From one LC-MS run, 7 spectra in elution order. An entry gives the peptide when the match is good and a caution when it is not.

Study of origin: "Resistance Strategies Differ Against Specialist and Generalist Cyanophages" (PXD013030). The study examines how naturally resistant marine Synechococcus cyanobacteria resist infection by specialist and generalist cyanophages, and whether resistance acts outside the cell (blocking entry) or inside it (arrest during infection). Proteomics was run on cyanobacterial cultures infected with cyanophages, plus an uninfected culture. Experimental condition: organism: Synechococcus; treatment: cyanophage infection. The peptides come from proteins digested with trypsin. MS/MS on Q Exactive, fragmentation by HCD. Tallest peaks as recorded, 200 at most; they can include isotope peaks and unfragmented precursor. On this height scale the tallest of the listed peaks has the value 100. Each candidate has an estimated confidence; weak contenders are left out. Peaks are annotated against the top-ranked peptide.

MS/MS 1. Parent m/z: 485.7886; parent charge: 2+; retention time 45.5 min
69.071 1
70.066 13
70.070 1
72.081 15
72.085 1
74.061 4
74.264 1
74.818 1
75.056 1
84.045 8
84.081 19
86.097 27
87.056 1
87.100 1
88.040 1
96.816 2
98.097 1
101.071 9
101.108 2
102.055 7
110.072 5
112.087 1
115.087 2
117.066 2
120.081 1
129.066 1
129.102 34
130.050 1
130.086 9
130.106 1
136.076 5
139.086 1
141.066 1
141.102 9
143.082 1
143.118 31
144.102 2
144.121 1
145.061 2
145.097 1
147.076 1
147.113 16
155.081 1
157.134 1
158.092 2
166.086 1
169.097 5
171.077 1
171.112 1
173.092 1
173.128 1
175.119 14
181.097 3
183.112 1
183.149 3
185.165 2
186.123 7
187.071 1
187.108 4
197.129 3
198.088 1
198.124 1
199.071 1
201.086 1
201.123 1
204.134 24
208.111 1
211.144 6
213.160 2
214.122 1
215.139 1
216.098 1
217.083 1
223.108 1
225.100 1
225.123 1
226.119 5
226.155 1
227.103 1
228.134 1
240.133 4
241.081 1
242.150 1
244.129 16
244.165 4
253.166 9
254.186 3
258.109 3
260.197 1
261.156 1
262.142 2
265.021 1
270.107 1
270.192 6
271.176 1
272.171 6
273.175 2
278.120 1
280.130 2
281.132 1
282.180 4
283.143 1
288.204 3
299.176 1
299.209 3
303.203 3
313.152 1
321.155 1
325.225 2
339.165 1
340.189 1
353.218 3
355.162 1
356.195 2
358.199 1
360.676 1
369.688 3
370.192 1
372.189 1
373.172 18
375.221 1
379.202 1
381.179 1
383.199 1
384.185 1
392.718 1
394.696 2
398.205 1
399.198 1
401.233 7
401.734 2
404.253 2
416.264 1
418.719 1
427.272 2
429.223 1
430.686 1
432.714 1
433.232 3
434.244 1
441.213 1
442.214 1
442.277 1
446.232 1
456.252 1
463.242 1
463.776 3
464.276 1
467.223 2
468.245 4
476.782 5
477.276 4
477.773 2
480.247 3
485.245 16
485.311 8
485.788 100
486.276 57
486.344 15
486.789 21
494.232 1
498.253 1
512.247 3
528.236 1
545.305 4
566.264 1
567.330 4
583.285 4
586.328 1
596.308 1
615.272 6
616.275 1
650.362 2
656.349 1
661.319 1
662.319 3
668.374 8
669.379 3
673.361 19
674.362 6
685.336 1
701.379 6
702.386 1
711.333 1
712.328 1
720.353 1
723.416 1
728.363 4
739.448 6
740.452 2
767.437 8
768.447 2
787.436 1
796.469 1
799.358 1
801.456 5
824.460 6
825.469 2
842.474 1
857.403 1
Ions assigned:
  147.113 y1 +K
  204.134 y2 +G
  303.203 y3 +V
  404.253 y4 +T
  701.379 y7 +PAE
  270.192 b2 +IR
  567.330 b5 +PAE
  668.374 b6 +T
  767.437 b7 +V
  824.460 b8 +G
  129.102 y1-H2O
  130.086 y1-NH3
  186.123 y2-H2O
  187.108 y2-NH3
  586.328 y6-H2O
  253.166 b2-NH3
  650.362 b6-H2O
  375.221 b7-H2O++
  739.448 a7
  796.469 a8
  476.782 prec-H2O++
  477.276 prec-NH3++
  485.788 prec++
  498.253 int PAETV
  70.066 P immonium
  72.081 V immonium
  74.061 T immonium
  84.045 E-H2O immonium
  84.081 K-NH3 immonium
  86.097 L/I immonium
  101.108 K immonium
  102.055 E immonium
  112.087 R-NH3 immonium
  87.100 L/I immonium 13C
  130.106 y1-H2O 13C
  477.773 prec-NH3++ 13C
  669.379 b6 13C
  702.386 y7 13C
  740.452 a7 13C
  768.447 b7 13C
  825.469 b8 13C
Putative IDs:
1. IRPAETVGK, probability 0.99
Formula: C42H75N13O13; Theoretical neutral mass: 969.5607 Da; Precursor error: +2.0 ppm; Intensity explained: 44%

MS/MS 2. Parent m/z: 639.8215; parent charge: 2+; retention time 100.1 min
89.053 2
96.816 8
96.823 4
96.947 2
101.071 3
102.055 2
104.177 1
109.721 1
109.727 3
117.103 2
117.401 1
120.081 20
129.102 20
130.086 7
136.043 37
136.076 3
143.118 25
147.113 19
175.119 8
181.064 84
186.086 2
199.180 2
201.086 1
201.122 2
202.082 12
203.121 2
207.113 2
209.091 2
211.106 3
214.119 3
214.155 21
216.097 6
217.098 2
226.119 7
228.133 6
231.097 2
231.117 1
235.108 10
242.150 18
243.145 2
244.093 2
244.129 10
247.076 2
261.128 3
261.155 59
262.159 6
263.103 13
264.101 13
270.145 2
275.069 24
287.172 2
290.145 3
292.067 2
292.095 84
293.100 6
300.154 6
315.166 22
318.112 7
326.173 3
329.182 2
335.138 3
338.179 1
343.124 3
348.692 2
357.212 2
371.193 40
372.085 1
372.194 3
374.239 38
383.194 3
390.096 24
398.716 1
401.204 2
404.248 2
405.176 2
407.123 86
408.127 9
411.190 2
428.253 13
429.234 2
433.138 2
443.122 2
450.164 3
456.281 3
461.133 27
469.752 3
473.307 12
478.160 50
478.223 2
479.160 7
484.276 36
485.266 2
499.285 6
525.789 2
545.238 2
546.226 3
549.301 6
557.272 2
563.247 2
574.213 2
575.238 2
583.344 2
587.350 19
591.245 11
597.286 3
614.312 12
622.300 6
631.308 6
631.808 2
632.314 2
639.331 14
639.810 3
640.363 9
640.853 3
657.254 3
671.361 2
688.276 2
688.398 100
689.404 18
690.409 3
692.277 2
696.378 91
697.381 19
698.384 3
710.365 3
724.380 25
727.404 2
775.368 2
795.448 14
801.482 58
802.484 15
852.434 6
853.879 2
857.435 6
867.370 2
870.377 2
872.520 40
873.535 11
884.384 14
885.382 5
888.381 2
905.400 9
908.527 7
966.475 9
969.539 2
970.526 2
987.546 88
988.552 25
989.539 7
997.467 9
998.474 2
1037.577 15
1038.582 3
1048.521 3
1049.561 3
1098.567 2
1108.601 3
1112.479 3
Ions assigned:
  147.113 y1 +K
  261.155 y2 +N
  374.239 y3 +I
  473.307 y4 +V
  587.350 y5 +N
  688.398 y6 +T
  801.482 y7 +I
  872.520 y8 +A
  987.546 y9 +D
  292.095 b2 +M(+31.99)Q
  407.123 b3 +D
  478.160 b4 +A
  591.245 b5 +I
  905.400 b8 +TNV
  129.102 y1-H2O
  130.086 y1-NH3
  243.145 y2-H2O
  244.129 y2-NH3
  357.212 y3-NH3
  456.281 y4-NH3
  428.253 y8-NH3++
  969.539 y9-H2O
  970.526 y9-NH3
  485.266 y9-H2O++
  549.301 y10-H2O++
  275.069 b2-NH3
  390.096 b3-NH3
  461.133 b4-NH3
  574.213 b5-NH3
  888.381 b8-NH3
  136.043 a1
  264.101 a2
  450.164 a4
  563.247 a5
  631.308 prec-NH3++
  214.119 int NV
  216.097 int TN
  228.133 int IN
  244.093 int QD
  300.154 int DAI
  315.166 int TNV
  329.182 int ITN
  401.204 int DAIT
  101.071 Q immonium
  217.098 int TN 13C
  262.159 y2 13C
  293.100 b2 13C
  408.127 b3 13C
  479.160 b4 13C
  631.808 prec-NH3++ 13C
  632.314 prec-NH3++ 13C2
  689.404 y6 13C
  690.409 y6 13C2
  802.484 y7 13C
  988.552 y9 13C
Putative IDs:
1. M(+31.99)QDAITNVINK, probability 0.90
Formula: C52H91N15O20S; Theoretical neutral mass: 1277.6286 Da; Precursor error: -0.1 ppm; Intensity explained: 58%

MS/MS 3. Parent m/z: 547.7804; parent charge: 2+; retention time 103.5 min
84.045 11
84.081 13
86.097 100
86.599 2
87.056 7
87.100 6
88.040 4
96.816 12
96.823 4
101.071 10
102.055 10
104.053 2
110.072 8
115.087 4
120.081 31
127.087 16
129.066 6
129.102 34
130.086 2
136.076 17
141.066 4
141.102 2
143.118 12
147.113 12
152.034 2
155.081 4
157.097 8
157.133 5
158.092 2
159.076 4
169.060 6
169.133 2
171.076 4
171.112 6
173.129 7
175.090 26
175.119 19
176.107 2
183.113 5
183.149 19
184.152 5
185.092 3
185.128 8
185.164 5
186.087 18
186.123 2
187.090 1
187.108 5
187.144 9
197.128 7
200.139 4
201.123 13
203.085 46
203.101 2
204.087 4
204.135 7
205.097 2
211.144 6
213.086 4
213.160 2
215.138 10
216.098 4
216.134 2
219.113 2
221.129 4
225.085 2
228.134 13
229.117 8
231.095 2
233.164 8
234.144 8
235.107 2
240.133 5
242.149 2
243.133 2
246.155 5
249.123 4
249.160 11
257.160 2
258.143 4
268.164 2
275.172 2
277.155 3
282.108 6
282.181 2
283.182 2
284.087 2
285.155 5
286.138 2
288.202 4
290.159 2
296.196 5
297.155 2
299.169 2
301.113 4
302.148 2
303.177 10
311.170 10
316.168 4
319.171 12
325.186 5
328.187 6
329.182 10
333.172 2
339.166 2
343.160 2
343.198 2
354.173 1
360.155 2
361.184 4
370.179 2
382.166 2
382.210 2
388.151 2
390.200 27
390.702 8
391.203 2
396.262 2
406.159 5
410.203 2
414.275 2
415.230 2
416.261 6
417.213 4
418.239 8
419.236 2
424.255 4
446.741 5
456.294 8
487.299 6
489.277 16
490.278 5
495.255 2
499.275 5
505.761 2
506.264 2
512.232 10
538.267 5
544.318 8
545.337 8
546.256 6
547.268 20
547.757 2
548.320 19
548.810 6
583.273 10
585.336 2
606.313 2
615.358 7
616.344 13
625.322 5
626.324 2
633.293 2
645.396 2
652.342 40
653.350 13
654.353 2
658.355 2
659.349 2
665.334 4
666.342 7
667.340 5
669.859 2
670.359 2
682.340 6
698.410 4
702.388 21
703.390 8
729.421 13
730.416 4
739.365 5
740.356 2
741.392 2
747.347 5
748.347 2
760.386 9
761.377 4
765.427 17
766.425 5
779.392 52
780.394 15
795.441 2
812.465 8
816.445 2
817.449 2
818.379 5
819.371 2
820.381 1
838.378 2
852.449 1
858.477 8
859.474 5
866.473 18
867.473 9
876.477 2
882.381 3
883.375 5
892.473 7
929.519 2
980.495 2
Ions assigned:
  147.113 y1 +K
  234.144 y2 +S
  583.273 y4 +YE(+57.02)
  682.340 y5 +V
  779.392 y6 +P
  390.200 y6++
  892.473 y7 +L
  446.741 y7++
  203.085 b2 +AM
  316.168 b3 +L
  129.102 y1-H2O
  130.086 y1-NH3
  216.134 y2-H2O
  761.377 y6-H2O
  175.090 a2
  546.256 int PVYE(+57.02)
  84.081 K-NH3 immonium
  86.097 L/I immonium
  104.053 M immonium
  136.076 Y immonium
  87.100 L/I immonium 13C
  204.087 b2 13C
  390.702 y6++ 13C
  391.203 y6++ 13C2
  780.394 y6 13C
Putative IDs:
1. AMLPVYE(+57.02)SK, probability 0.70

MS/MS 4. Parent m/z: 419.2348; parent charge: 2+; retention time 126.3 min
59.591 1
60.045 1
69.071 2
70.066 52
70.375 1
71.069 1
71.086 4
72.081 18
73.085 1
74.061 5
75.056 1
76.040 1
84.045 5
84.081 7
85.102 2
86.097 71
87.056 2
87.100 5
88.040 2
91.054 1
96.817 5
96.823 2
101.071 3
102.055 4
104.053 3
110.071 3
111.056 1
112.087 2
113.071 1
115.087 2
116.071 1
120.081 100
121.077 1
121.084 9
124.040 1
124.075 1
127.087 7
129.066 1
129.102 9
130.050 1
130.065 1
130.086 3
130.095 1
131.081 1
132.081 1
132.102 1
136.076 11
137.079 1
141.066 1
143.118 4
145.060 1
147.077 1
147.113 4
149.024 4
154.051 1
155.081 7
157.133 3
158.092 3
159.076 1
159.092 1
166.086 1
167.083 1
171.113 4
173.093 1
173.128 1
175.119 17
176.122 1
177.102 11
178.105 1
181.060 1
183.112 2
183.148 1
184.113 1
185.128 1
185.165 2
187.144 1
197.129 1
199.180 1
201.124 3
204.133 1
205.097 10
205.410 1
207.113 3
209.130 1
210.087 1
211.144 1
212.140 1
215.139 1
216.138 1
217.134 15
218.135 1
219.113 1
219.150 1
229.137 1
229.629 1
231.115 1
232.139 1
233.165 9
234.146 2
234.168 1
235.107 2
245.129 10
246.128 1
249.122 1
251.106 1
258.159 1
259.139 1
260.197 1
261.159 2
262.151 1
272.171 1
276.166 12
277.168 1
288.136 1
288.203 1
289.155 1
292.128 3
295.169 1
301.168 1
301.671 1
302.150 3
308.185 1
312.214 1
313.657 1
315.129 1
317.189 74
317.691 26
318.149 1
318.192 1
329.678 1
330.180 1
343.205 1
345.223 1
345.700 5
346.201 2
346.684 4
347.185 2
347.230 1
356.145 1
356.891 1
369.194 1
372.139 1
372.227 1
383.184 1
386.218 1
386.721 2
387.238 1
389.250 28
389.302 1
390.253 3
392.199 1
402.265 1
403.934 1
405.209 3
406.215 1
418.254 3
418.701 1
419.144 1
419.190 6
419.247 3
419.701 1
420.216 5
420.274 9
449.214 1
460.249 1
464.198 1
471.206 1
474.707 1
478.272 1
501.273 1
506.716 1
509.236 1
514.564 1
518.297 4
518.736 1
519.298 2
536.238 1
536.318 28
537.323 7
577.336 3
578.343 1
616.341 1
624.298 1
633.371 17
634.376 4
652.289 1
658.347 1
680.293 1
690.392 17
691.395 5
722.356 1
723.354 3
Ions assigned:
  175.119 y1 +R
  276.166 y2 +T
  389.250 y3 +L
  536.318 y4 +F
  633.371 y5 +P
  317.189 y5++
  690.392 y6 +G
  345.700 y6++
  205.097 b2 +FG
  302.150 b3 +P
  449.214 b4 +F
  158.092 y1-NH3
  258.159 y2-H2O
  259.139 y2-NH3
  372.227 y3-NH3
  616.341 y5-NH3
  308.185 y5-H2O++
  177.102 a2
  127.087 int GP-CO
  155.081 int GP
  187.144 int LT-CO
  197.129 int LT-H2O
  215.139 int LT
  217.134 int PF-CO
  233.165 int FL-CO
  245.129 int PF
  261.159 int FL
  70.066 P immonium
  74.061 T immonium
  86.097 L/I immonium
  112.087 R-NH3 immonium
  120.081 F immonium
  71.069 P immonium 13C
  87.100 L/I immonium 13C
  121.084 F immonium 13C
  176.122 y1 13C
  178.105 a2 13C
  218.135 int PF-CO 13C
  234.168 int FL-CO 13C
  277.168 y2 13C
  317.691 y5++ 13C
  318.192 y5++ 13C2
  346.201 y6++ 13C
  390.253 y3 13C
  537.323 y4 13C
  634.376 y5 13C
  691.395 y6 13C
Putative IDs:
1. FGPFLTR, probability 0.99
Formula: C41H60N10O9; Theoretical neutral mass: 836.4545 Da; Precursor error: +0.7 ppm; Intensity explained: 69%

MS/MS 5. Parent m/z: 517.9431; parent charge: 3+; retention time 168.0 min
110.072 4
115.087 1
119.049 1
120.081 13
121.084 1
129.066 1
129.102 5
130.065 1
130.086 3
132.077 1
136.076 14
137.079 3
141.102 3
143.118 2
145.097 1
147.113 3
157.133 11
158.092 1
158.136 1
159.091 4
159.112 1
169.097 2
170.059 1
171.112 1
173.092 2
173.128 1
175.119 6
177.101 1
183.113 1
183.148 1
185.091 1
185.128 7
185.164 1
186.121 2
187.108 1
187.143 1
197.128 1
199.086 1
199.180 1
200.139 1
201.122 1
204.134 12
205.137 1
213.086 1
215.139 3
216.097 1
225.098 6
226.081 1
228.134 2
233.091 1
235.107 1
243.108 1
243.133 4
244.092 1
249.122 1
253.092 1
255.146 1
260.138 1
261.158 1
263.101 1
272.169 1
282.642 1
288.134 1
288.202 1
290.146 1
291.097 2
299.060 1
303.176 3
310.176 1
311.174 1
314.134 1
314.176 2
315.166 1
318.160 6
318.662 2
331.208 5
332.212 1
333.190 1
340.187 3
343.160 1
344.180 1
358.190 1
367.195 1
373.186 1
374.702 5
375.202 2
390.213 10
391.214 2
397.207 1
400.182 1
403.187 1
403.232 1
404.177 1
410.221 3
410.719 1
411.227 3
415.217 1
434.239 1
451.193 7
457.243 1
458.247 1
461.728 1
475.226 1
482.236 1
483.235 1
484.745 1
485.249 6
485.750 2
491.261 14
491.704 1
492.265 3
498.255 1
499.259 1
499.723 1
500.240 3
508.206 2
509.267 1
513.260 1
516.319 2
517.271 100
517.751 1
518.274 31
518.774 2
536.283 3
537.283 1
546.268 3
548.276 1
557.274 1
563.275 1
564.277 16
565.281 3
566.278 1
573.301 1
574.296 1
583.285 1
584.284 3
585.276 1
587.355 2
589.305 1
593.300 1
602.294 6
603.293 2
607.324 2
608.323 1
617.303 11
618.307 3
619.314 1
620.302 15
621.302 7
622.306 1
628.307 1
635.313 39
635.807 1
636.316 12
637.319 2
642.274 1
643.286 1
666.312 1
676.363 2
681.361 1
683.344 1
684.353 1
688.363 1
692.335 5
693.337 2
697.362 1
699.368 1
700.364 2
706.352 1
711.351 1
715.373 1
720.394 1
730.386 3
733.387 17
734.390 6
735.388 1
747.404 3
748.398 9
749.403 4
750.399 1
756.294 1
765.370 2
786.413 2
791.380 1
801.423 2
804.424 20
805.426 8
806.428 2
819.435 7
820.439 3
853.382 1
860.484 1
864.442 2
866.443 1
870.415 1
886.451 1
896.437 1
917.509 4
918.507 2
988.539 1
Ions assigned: none made
Putative IDs: no confident match

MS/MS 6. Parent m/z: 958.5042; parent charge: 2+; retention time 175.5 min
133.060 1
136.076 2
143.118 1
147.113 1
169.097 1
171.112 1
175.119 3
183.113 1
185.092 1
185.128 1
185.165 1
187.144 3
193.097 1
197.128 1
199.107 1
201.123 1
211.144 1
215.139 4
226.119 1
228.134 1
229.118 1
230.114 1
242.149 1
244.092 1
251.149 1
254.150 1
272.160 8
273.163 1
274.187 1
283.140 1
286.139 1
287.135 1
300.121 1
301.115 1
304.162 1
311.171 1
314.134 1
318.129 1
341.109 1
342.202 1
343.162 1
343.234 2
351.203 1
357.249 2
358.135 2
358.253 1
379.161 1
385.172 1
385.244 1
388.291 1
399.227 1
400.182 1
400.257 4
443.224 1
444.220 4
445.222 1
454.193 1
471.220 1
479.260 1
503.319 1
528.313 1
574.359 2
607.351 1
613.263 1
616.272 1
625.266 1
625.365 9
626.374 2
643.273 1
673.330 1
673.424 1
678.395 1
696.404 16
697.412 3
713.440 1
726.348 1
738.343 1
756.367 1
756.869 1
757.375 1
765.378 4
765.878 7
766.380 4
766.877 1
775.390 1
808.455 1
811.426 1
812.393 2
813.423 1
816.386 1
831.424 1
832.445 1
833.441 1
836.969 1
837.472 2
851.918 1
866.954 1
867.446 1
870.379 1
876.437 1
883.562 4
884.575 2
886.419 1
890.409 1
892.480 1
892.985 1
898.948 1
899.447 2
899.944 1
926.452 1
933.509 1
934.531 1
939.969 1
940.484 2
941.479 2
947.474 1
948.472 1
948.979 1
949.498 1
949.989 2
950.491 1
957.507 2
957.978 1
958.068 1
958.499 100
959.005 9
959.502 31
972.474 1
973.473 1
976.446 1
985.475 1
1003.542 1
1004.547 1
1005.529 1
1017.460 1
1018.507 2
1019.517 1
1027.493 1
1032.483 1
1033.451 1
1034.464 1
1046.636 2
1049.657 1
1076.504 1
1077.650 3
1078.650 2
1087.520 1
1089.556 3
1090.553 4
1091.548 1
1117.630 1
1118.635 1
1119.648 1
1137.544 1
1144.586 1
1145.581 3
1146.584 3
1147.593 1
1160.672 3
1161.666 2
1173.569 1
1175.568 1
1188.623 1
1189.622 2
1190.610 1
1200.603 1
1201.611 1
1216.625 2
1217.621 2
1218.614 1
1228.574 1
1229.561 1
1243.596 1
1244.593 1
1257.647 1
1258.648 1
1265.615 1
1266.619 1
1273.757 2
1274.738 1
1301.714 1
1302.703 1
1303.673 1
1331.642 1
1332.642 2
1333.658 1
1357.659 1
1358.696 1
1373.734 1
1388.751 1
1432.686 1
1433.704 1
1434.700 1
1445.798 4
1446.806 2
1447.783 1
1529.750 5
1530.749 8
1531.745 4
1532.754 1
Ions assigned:
  147.113 y1 +K
  388.291 y3 +LK
  503.319 y4 +D
  574.359 y5 +A
  673.424 y6 +V
  883.562 y8 +PL
  1046.636 y9 +Y
  1160.672 y10 +N
  1273.757 y11 +I
  1445.798 y13 +GD
  808.455 y15++ +GL
  836.969 y16++ +G
  244.092 b2 +NQ(+0.98)
  301.115 b3 +G
  358.135 b4 +G
  471.220 b5 +L
  643.273 b7 +GD
  756.367 b8 +I
  1033.451 b10 +NY
  1243.596 b12 +PL
  892.480 y17-H2O++
  341.109 b4-NH3
  454.193 b5-NH3
  625.266 b7-H2O
  738.343 b8-H2O
  876.437 b17-H2O++
  443.224 a5
  949.498 prec-H2O++
  136.076 Y immonium
  757.375 b8 13C
  837.472 y16++ 13C
  892.985 y17-H2O++ 13C
  1161.666 y10 13C
  1244.593 b12 13C
  1446.806 y13 13C
Putative IDs:
1. NQ(+0.98)GGLGDINYPLVADLKK, probability 0.50
2. N(+0.98)QGGLGDINYPLVADLKK, probability 0.50
The fragments leave the site open.

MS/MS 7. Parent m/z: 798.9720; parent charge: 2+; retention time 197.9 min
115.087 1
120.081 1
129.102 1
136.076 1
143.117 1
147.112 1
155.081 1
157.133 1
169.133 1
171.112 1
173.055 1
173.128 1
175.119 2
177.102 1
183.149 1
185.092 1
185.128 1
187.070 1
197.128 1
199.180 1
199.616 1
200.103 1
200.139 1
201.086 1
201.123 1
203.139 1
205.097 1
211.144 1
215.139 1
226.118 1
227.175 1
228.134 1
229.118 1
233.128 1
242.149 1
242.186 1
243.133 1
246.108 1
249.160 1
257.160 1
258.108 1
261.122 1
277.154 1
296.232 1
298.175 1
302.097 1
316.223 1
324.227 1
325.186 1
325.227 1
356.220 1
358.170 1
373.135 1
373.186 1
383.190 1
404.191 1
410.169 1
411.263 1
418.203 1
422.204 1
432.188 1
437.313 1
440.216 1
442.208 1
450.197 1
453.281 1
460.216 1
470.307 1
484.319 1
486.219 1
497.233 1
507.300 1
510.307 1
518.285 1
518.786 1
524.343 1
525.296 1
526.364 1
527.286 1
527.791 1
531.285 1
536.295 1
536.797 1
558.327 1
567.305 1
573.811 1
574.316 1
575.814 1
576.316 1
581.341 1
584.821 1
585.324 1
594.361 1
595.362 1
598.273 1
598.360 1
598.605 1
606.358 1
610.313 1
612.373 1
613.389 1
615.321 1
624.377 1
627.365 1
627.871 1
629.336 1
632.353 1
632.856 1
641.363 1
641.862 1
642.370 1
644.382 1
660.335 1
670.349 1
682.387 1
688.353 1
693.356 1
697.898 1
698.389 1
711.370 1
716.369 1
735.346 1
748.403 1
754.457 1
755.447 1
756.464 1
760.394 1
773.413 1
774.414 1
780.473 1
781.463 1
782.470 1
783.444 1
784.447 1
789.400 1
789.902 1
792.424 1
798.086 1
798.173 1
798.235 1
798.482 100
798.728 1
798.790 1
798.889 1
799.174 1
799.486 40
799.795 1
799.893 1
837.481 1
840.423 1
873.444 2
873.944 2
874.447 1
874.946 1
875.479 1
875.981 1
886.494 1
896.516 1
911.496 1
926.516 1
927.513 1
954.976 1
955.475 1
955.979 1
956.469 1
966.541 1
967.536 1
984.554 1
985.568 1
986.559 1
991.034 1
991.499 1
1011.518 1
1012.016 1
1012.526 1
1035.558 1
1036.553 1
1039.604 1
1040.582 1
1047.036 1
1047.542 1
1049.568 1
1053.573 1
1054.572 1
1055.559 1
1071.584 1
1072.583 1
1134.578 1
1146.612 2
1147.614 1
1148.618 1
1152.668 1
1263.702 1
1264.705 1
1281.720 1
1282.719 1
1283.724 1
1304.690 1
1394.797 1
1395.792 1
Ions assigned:
  203.139 y2 +LA
  316.223 y3 +I
  526.364 y5 +PL
  613.389 y6 +S
  985.568 y9 +PQF
  243.133 b2 +EL
  356.220 b3 +L
  484.319 b4 +K
  612.373 b5 +Q
  837.481 b7 +PQ
  984.554 b8 +F
  1071.584 b9 +S
  536.295 b9++
  584.821 b10++ +P
  1281.720 b11 +L
  641.363 b11++
  1394.797 b12 +I
  697.898 b12++
  754.457 b13++ +L
  185.128 y2-H2O
  594.361 b5-H2O
  966.541 b8-H2O
  1053.573 b9-H2O
  527.286 b9-H2O++
  575.814 b10-H2O++
  1263.702 b11-H2O
  632.353 b11-H2O++
  632.856 b11-NH3++
  215.139 a2
  298.175 int SPL
  324.227 int PLI
  373.186 int PQF
  411.263 int SPLI
  437.313 int PLIL
  460.216 int PQFS
  120.081 F immonium
  325.227 int PLI 13C
  527.791 b9-H2O++ 13C
  536.797 b9++ 13C
  576.316 b10-H2O++ 13C
  585.324 b10++ 13C
  595.362 b5-H2O 13C
  641.862 b11++ 13C
  1054.572 b9-H2O 13C
  1072.583 b9 13C
  1264.705 b11-H2O 13C
  1282.719 b11 13C
  1283.724 b11 13C2
  1395.792 b12 13C
Putative IDs:
1. ELLKQPQFSPLILA, probability 0.99
Formula: C76H125N17O20; Theoretical neutral mass: 1595.9287 Da; Precursor error: +0.5 ppm; Intensity explained: 11%